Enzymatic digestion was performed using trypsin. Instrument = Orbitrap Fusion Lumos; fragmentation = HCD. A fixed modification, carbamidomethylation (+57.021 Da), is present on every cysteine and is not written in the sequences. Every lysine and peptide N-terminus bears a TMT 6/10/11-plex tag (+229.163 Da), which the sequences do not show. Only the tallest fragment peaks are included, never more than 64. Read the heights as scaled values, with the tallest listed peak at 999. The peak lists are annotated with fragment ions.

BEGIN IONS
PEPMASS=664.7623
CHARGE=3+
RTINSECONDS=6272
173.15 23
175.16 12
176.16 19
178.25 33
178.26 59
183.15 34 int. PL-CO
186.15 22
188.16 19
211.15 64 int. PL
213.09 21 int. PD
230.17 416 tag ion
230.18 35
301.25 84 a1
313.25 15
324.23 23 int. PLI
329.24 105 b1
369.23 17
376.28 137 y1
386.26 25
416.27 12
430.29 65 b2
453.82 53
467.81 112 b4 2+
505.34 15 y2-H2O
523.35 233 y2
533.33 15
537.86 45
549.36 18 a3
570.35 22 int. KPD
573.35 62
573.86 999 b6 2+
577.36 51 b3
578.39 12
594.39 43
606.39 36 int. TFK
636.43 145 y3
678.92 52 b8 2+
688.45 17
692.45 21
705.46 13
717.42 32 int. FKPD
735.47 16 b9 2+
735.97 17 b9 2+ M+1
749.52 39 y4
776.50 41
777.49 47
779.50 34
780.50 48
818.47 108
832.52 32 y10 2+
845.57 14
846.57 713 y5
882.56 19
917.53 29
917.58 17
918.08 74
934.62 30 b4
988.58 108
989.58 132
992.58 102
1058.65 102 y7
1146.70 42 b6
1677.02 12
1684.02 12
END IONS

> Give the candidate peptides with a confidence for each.
VTFKPDPLIFK - near certain

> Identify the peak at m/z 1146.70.
m/z 1146.70, ion b6, the first 6 residues (VTFKPD), charge 1+.

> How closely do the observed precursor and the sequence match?
Computed m/z 664.7549, giving +11.2 ppm error.

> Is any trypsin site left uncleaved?
No, none.